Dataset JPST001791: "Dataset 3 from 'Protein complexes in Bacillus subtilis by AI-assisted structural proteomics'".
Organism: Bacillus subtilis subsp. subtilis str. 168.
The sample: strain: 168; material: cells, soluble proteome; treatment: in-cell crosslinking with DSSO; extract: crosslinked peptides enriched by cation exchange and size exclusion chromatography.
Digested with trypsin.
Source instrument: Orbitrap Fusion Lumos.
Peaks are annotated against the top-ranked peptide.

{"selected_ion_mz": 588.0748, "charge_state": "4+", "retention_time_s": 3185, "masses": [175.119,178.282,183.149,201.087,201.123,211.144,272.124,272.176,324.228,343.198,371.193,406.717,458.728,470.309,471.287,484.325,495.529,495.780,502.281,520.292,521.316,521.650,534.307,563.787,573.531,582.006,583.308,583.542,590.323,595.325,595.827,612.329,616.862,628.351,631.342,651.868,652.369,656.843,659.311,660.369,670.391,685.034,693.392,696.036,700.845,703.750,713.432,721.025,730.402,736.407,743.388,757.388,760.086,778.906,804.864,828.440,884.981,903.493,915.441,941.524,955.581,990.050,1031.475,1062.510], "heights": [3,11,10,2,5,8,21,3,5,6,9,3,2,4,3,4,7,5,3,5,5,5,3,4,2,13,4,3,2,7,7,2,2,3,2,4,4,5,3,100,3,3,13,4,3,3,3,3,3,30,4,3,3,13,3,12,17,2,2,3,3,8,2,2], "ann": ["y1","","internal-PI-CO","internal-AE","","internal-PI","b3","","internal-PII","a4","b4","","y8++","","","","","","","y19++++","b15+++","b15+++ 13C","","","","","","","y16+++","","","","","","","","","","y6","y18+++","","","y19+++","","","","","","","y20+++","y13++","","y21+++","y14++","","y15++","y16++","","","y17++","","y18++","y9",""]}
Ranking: {"AAEVPIIVAVNKIDKESANPDR": "99%"}
Chemical formula: C102H173N29O34 | Calculated mass: 2348.2700 Da | Error: +0.1 ppm | Intensity explained: 66% | Protein match: Translation initiation factor IF-2 (infB, P17889) | Residues: 316-337 | Taxon: Bacillus subtilis | Measured neutral mass: 2348.270 Da | Order not fixed by the main ion series: V10-I13, S17-D21